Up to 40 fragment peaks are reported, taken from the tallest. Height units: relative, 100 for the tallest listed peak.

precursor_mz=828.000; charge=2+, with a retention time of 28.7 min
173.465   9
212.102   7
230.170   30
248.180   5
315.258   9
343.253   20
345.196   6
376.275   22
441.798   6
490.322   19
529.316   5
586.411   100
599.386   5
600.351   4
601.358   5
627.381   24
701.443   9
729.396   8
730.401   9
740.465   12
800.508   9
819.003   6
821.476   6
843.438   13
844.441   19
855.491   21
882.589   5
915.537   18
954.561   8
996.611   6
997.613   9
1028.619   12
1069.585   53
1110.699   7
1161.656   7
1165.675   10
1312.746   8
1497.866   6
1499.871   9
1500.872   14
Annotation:
y1 +K(tmt) 376.275
y3 +PL 586.411
y4 +D 701.443
y5 +V 800.508
y6 +D 915.537
y7 +I 1028.619
y8 +H 1165.675
y9 +F 1312.746
b1 +(tmt)-I 343.253
b2 +F 490.322
b3 +H 627.381
b4 +I 740.465
b5 +D 855.491
b6 +V 954.561
b7 +D 1069.585
a1 315.258
a3 599.386
cleaved tag 230.170
Leading candidate: (tmt)-IFHIDVDPLK(tmt) (99%)
PTMs: a TMT 6/10/11-plex tag on the N-terminus and a TMT 6/10/11-plex tag on K10 | Molecular formula: C73[13C]8H129N15[15N]2O19 | Calculated mass: 1653.9860 Da | Intensity explained: 70% | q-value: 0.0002 | Neutral mass: 1653.985 Da | Residues whose order the peaks leave open: P8-L9

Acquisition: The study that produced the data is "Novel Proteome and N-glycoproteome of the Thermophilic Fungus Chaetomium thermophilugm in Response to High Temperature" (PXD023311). The sample comes from Thermochaetoides thermophila. Sample details: strain: CGMCC 3.17990; material: mycelium; medium: CCM medium; time: 3 days growth; temperature: 30, 50 and 55 °C mixed in one TMT set; fraction: 9. Enzymatic digestion was performed using trypsin. Spectra were recorded on Q Exactive Plus using HCD fragmentation.